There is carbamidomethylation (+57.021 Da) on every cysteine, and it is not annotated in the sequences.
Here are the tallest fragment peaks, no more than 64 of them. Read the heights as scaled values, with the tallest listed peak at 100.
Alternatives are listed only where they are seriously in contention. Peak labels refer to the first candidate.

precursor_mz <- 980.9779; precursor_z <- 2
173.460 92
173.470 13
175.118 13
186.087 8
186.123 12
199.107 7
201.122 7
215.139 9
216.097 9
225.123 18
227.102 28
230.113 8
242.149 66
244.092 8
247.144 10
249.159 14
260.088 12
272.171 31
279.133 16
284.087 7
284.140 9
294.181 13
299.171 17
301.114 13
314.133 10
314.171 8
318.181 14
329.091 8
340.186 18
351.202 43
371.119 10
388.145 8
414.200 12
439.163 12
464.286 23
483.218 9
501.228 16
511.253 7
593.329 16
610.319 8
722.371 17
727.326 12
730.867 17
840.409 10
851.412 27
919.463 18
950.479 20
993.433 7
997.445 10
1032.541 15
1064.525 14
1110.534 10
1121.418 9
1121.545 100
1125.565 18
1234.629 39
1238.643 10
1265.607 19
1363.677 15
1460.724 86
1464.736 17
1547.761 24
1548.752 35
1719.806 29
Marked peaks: 294.18: y2 +FK | 351.20: y3 +G | 464.29: y4 +I | 593.33: y5 +E | 722.37: y6 +E | 851.41: y7 +E | 950.48: y8 +V | 1064.53: y9 +N | 1121.55: y10 +G | 1234.63: y11 +I | 1363.68: y12 +E | 1460.72: y13 +P | 730.87: y13²⁺ | 1547.76: y14 +S | 1719.81: y16 +GD | 242.15: b2 +LQ | 299.17: b3 +G | 414.20: b4 +D | 501.23: b5 +S | 727.33: b7 +PE | 840.41: b8 +I | 1110.53: b11 +GNV | 225.12: b2-NH3 | 483.22: b5-H2O | 186.09: int QG | 199.11: int PE-CO | 227.10: int PE | 260.09: int GDS | 301.11: int QGD | 314.13: int SPE | 318.18: int IGF | 340.19: int PEI | 388.15: int QGDS | 511.25: int PEIGN | 610.32: int PEIGNV | 1548.75: y14 M+1
Candidates: {"LQGDSPEIGNVEEEIGFK": "99%"}
Modified residues: none
Elemental formula: C85H133N21O32
Calculated mass: 1959.9426 Da
Mass error: -0.7 ppm
Backbone bonds with an ion: 15 of 17
Neutral mass: 1959.941 Da
Stretches of unproven order: L1-Q2, F17-K18

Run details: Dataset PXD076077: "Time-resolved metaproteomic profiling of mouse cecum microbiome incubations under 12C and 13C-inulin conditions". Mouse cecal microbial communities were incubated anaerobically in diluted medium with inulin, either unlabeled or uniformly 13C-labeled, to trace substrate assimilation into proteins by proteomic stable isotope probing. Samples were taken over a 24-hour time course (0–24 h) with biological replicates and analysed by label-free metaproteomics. Protease: trypsin. Spectra from Orbitrap Fusion, fragmentation method HCD.